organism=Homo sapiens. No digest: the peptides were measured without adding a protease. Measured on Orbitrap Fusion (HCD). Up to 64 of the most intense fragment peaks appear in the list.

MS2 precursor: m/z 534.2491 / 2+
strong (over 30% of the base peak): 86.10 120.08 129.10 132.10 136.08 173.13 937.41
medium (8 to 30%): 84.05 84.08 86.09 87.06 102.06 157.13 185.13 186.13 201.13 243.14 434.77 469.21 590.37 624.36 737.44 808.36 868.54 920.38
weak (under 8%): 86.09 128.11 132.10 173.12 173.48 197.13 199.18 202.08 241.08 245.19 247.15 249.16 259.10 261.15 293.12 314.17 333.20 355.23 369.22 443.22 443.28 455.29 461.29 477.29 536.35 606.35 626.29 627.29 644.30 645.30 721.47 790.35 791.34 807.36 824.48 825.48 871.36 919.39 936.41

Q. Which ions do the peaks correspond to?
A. {"132.10": "y1", "261.15": "y2", "185.13": "b2", "314.17": "b3", "443.22": "b4", "644.30": "b6", "807.36": "b7", "936.41": "b8", "243.14": "y2-H2O", "626.29": "b6-H2O", "157.13": "a2", "84.05": "imm. E-H2O", "86.10": "imm. L/I", "87.06": "imm. N", "102.06": "imm. E", "136.08": "imm. Y"}

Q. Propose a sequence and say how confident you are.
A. ALEESNYEL
Confidence: 99%
Lower-ranked matches: none close

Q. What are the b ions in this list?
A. b2, b3, b4, b6, b7 and b8.

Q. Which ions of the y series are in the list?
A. y1 and y2.

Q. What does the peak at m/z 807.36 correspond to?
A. m/z 807.36 is b7: the first 7 residues (ALEESNY), charge 1+.